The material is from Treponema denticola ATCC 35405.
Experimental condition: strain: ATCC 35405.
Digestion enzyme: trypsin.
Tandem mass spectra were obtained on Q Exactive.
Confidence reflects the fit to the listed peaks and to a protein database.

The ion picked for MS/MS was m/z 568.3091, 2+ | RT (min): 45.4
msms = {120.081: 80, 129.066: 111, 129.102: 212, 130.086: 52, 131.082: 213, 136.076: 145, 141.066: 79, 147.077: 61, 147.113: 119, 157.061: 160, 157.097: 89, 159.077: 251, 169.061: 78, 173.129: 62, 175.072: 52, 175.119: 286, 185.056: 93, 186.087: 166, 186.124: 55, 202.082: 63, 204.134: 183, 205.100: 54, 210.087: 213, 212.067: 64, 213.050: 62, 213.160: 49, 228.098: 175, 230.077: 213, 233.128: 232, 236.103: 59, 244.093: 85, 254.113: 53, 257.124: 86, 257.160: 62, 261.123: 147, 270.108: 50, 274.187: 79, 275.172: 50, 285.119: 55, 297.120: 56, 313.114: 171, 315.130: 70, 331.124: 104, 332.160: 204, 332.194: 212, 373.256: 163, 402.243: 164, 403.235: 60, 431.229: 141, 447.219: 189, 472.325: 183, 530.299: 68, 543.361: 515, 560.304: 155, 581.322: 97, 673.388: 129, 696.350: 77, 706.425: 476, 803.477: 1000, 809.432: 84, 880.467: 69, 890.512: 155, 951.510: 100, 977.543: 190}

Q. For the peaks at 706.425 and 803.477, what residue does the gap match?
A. The gap amounts to 97.052; the matching residue is proline (P) at residue mass 97.053.

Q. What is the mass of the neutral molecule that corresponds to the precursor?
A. Applying (m/z − 1.00728) × 2 yields 1134.604 Da.

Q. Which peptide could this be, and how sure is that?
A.
1. ASSSPYAVVVR - 99%

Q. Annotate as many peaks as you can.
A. 131.082 (a2); 136.076 (Imm-Y); 141.066 (b2-H2O); 147.077 (SS-CO internal); 157.061 (SS-H2O internal); 159.077 (b2); 175.072 (SS internal); 175.119 (y1); 228.098 (b3-H2O); 233.128 (PY-CO internal); 257.160 (y2-NH3); 261.123 (PY internal); 274.187 (y2); 315.130 (b4-H2O); 332.160 (PYA internal); 373.256 (y3); 402.243 (y7++); 431.229 (PYAV internal); 472.325 (y4); 530.299 (PYAVV internal); 543.361 (y5); 706.425 (y6); 803.477 (y7); 890.512 (y8); 977.543 (y9)
Probably co-isolated: GQAALDMFRK, charge 2, m/z 568.79; its peaks: 147.113 (y1); 186.087 (b2); 257.124 (b3); 581.322 (y4); 696.350 (y5); 809.432 (y6); 880.467 (y7); 951.510 (y8)